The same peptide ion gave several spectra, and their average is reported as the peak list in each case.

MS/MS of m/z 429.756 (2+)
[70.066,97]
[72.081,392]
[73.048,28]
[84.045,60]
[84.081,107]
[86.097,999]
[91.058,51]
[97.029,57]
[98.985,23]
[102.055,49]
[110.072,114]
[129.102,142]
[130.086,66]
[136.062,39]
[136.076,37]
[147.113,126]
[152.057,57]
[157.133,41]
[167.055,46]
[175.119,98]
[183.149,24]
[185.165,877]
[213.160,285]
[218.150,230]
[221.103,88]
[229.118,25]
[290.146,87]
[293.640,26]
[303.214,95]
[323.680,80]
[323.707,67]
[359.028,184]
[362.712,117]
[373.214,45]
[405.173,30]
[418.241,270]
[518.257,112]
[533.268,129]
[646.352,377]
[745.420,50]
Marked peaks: 86.097 is imm. L/I, 185.165 is a2, 72.081 is imm. V, 646.352 is y5, 213.160 is b2, 418.241 is y3, 129.102 is y1-H2O, 533.268 is y4, 147.113 is y1, 84.081 is imm. K-NH3, 303.214 is y2, 323.680 is y5++, 130.086 is y1-NH3, 745.420 is y6, 373.214 is y6++, 229.118 is internal LD
Possible sequences:
1. LVLDDRK - confident
Calculated mass: 857.4971 Da | Backbone bonds with an ion: 6 of 6 | Source protein: Uncharacterized protein YncE (yncE, P76116) | Order not fixed by the main ion series: none

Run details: The sample was sourced from Escherichia coli. Fragmentation | HCD.